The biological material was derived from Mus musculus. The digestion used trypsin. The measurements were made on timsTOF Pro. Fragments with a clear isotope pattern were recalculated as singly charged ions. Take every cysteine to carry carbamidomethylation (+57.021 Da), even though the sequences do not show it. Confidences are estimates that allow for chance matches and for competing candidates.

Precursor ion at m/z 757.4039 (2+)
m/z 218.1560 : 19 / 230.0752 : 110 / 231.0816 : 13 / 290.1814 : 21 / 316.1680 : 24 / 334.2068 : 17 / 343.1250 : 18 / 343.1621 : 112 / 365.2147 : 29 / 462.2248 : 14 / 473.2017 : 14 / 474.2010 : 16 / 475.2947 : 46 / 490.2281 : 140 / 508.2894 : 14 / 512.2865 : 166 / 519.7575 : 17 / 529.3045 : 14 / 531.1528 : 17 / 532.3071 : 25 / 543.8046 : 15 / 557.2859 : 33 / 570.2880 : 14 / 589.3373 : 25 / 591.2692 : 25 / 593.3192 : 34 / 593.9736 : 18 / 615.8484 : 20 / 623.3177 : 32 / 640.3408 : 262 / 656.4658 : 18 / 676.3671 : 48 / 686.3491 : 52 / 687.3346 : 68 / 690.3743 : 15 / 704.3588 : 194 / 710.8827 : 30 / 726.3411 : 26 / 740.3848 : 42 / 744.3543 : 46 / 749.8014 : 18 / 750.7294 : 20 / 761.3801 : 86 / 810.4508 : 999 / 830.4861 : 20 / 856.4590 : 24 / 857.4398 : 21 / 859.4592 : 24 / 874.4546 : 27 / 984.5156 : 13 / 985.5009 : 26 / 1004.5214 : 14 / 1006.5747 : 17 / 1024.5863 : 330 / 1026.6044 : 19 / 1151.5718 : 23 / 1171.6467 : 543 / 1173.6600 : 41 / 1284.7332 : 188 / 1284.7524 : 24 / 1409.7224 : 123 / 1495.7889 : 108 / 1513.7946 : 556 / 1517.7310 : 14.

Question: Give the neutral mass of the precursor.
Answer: 1512.793 Da, from (m/z − 1.00728) × 2.

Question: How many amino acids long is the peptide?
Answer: Its length is 12 residues.

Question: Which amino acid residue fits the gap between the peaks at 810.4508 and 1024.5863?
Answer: A difference of 214.1355 is observed; it matches lysine (K) with hydroxyisobutyrylation, residue mass 214.1317.

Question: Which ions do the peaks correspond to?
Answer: y3 (365.21), y4 (512.29), y5 (640.34), y7 (810.45), y8 (1024.59), y9 (1171.65), y10 (1284.73), b2 (230.08), b3 (343.16), b4 (490.23), b5 (704.36), b6 (761.38), b7 (874.45), y5-NH3 (623.32), b4-NH3 (473.20), b5-H2O (686.35), b5-NH3 (687.33), b6-NH3 (744.35), b7-H2O (856.46), b7-NH3 (857.44), b8-H2O (984.52), b8-NH3 (985.50), a5 (676.37), prec (1513.79), internal IFK[hydroxyisobutyryl]G (532.31)

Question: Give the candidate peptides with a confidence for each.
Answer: {"DNIFK[hydroxyisobutyryl]GLQFFAK": "strong"}

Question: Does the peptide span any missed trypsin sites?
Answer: Missed cleavages: none.

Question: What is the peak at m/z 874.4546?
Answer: The peak at m/z 874.4546 is the ion b7, which here means the first 7 residues (DNIFKGL), charge 1+.